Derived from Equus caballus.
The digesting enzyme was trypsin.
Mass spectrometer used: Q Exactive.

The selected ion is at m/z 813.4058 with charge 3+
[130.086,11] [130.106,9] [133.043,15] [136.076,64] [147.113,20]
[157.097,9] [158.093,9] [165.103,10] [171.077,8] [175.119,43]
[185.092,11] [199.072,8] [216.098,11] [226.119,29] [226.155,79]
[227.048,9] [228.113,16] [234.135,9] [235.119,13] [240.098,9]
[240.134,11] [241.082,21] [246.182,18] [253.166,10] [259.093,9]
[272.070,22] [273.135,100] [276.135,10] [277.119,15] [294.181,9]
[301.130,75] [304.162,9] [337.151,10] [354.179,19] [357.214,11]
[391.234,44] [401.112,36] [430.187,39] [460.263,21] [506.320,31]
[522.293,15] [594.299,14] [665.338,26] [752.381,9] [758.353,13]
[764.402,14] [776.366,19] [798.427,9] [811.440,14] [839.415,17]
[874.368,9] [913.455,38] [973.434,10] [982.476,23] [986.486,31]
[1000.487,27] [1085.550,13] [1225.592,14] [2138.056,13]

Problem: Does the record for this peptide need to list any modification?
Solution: No, none.

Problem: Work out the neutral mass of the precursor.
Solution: The m/z less the proton mass (1.00728), all multiplied by 3, is 2437.196 Da.

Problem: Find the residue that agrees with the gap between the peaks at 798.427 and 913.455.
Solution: It works out to 115.028, which fits aspartate (D) (residue mass 115.027).

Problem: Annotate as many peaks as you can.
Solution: y1 (147.113), y2 (246.182), y4 (522.293), y6 (752.381), y7 (839.415), y8 (986.486), y9 (1085.550), b4 (506.320), b6 (798.427), b7 (913.455), b8 (1000.487), b10 (1225.592), y1-NH3 (130.086), y3-H2O (357.214), b2-NH3 (253.166), b8-H2O (982.476), int PQQ (354.179), Y immonium (136.076)

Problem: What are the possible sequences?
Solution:
1. IRVHYEDSPQQVFSTEFEVK 0.99